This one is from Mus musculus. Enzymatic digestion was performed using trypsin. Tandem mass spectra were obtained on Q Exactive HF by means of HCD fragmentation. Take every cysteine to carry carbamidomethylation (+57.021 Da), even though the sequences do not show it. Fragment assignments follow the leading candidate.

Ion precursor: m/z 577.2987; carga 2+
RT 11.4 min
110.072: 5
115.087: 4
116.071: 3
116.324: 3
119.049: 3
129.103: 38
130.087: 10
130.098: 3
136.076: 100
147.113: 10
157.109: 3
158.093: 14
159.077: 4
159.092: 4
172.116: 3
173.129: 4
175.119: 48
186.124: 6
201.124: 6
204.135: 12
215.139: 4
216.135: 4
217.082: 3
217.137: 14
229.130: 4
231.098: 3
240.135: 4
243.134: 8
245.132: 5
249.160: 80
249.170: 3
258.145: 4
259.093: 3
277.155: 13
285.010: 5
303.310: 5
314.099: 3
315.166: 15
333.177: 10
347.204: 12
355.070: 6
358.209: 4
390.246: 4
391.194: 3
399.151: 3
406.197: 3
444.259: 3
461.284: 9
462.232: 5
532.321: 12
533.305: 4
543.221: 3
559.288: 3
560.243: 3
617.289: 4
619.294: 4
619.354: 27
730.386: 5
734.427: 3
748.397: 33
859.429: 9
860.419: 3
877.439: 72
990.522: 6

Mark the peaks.
y1: 175.119
y3: 390.246
y4: 461.284
y5: 532.321
y6: 619.354
y7: 748.397
y8: 877.439
y9: 990.522
b2: 277.155
b3: 406.197
y1-H2O: 157.109
y1-NH3: 158.093
y4-NH3: 444.259
y7-H2O: 730.386
y8-H2O: 859.429
y8-NH3: 860.419
a2: 249.160
int SA: 159.077
int IE-CO: 215.139
int SK: 216.135
int ES: 217.082
int EE-CO: 231.098
int IE: 243.134
int EE: 259.093
int AASK: 358.209
Imm-Y: 136.076

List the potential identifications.
YIEESAASKR (confidence 99%)

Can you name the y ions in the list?
y1, y3, y4, y5, y6, y7, y8 and y9.

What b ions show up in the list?
b2 and b3.